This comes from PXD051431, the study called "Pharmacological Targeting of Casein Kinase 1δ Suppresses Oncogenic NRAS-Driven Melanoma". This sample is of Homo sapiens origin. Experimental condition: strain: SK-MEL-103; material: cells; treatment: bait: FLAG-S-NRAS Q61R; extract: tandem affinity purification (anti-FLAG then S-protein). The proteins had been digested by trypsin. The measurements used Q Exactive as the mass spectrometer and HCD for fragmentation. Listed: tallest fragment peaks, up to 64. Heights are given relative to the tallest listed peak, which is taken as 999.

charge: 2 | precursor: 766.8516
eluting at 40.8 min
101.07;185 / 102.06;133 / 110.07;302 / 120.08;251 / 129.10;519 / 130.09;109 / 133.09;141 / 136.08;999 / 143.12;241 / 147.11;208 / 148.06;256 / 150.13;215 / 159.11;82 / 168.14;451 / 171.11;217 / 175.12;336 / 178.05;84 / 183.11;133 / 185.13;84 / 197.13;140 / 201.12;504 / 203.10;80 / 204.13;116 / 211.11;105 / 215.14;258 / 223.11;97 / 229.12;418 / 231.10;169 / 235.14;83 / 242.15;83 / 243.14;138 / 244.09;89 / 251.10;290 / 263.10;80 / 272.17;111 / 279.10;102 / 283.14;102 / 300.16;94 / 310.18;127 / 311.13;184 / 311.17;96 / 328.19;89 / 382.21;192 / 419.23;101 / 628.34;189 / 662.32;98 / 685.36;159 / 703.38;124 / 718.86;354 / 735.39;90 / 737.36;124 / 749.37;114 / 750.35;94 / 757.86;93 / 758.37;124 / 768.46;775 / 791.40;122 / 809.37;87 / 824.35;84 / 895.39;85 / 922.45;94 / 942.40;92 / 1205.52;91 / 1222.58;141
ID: EVVAGSHELGQDYE [75%]; or anything else [25%]
Fragment annotation:
148.06	y1
311.13	y2
1205.52	y11
229.12	b2
328.19	b3
1222.58	b12
211.11	b2-18
310.18	b3-18
662.32	b7-18
102.06	a1
201.12	a2
757.86	p-18^2+
300.16	ELG internal
101.07	Q immonium
110.07	H immonium
136.08	Y immonium